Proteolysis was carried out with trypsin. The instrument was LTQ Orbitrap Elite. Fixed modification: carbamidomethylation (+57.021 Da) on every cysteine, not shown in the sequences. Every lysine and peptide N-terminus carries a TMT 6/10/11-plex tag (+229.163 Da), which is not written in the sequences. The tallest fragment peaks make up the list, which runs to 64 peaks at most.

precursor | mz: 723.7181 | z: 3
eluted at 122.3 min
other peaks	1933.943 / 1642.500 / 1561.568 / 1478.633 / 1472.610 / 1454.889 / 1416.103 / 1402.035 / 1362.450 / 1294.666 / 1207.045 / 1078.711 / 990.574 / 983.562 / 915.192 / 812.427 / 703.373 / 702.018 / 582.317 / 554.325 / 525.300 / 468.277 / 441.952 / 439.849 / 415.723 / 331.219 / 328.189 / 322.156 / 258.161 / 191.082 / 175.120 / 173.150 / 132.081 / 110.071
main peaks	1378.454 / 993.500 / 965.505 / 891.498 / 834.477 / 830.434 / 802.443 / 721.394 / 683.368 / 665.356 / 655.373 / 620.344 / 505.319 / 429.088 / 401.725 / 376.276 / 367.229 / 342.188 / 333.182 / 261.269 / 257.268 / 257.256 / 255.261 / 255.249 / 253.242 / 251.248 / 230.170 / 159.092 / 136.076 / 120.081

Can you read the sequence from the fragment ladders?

The neutral mass of the precursor (m/z 723.7181, 3+) is 2168.132 Da.

y series, read from the C-terminus, beginning at water plus a proton (19.018):
y1 376.276: +357.258 = K(+229.16)
y2 505.319: +129.043 = E
y3 620.344: +115.025 = D
y4 721.394: +101.050 = T
y5 834.477: +113.083 = L/I
y6 891.498: +57.021 = G
y7 990.574: +99.076 = V
The gap from the last y ion to the whole peptide (MH+) is 1178.57, which corresponds to a gap (residues unknown)

b ions: N-terminus first, starting mass one proton (1.007):
b1 367.229: +366.222 = H with the terminal +229.16
b2 468.277: +101.048 = T
b3 525.300: +57.023 = G
b4 582.317: +57.017 = G
b5 683.368: +101.051 = T
b6 830.434: +147.066 = F
b7 993.500: +163.066 = Y

b 993.500 plus y 990.574 differs from the neutral mass plus two protons by 186.07 = W

With a calculated mass of 2168.131 Da, HTGGTFYWVGLTDEK is the matched peptide. Caveat: nothing in these steps tells L from I.

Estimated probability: 99%
Ion assignments: immonium H 110.071 | immonium F 120.081 | immonium Y 136.076 | immonium W 159.092 | whole tag 230.170 | b5-H2O(2+) 333.182 | b5(2+) 342.188 | b1 367.229 | y1 376.276 | b6(2+) 415.723 | b2 468.277 | y2 505.319 | b3 525.300 | a4 554.325 | b4 582.317 | y3 620.344 | a5 655.373 | b5-H2O 665.356 | b5 683.368 | y4 721.394 | a6 802.443 | b6-H2O 812.427 | b6 830.434 | y5 834.477 | y6 891.498 | a7 965.505 | y7 990.574 | b7 993.500